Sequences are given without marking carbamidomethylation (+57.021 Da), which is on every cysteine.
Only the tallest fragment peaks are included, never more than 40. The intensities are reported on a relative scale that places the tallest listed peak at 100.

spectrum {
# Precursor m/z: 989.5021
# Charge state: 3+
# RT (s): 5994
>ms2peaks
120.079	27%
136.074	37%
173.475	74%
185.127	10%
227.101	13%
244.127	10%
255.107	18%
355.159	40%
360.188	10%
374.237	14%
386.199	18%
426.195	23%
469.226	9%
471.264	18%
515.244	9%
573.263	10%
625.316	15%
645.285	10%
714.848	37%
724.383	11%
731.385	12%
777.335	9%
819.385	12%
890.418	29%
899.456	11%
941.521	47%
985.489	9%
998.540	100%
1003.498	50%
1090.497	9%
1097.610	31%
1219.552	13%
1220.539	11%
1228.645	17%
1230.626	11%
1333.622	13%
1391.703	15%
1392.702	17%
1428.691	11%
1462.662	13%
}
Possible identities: {"AILGGEYDALPEQAFYMVGPIEEVVQK": 0.90}
Modifications: none
Formula: C136H208N30O42S
Backbone bonds with an ion: 12 of 26
Measured neutral mass: 2965.484 Da
Peak identities: 120.079: immonium F, 136.074: immonium Y, 185.127: b2, 227.101: internal PE, 355.159: internal PEQ, 374.237: y3, 426.195: internal PEQA, 469.226: internal PIEE, 471.264: y8 2+, 573.263: internal PEQAF, 731.385: y6, 819.385: b8, 890.418: b9, 941.521: y8, 985.489: b10-H2O, 998.540: y9, 1003.498: b10, 1097.610: y10, 1228.645: y11, 1391.703: y12, 1392.702: y12 iso1, 1428.691: b14

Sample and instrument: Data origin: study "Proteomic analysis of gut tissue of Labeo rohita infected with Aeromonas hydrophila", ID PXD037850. The analysed material came from Labeo rohita. The sample was digested using trypsin. Mass spectrometer Orbitrap Fusion, fragmentation HCD.